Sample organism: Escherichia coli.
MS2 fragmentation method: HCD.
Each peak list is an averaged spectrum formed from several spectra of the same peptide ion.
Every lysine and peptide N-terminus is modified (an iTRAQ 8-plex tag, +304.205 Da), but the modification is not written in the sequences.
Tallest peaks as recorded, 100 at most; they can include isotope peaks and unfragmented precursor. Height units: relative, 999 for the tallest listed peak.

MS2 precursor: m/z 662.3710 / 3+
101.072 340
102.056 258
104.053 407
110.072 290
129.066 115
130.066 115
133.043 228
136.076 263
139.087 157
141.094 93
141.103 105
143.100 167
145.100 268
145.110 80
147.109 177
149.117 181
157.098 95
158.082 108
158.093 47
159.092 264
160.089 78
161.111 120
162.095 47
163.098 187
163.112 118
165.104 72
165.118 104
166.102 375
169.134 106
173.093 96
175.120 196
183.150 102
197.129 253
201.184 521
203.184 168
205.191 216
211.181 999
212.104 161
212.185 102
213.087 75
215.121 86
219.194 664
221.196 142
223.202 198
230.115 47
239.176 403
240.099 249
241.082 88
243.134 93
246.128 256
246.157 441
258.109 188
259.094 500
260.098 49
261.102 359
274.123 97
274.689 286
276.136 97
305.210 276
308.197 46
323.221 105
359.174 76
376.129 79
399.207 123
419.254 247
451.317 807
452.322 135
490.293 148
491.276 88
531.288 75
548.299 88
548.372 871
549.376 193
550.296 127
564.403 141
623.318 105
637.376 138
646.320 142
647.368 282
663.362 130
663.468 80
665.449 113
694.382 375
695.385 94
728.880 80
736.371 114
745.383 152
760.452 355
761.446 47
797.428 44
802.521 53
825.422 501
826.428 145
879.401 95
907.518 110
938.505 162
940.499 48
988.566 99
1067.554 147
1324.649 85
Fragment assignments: 451.317 y1 +K, 548.372 y2 +P, 274.689 y2^2, 419.254 b1 +N, 490.293 b2 +A, 694.382 b4 +FG, 825.422 b5 +M, 938.505 b6 +I, 1067.554 b7 +E, 1324.649 b9 +QE, 797.428 a5, 276.136 int(AFG), 101.072 imm(Q), 102.056 imm(E), 104.053 imm(M), 305.210 intact tag, 452.322 y1 13C, 549.376 y2 13C, 695.385 b4 13C, 826.428 b5 13C
Peptide matches:
#1 NAFGMIEQEIPK | 99%
Chemical formula: C75[13C]14H145N21[15N]2O25S; Share of listed intensity explained: 29%; Cleavages seen: 9 of 11; Residues the ladder does not order: F3-G4, Q8-E9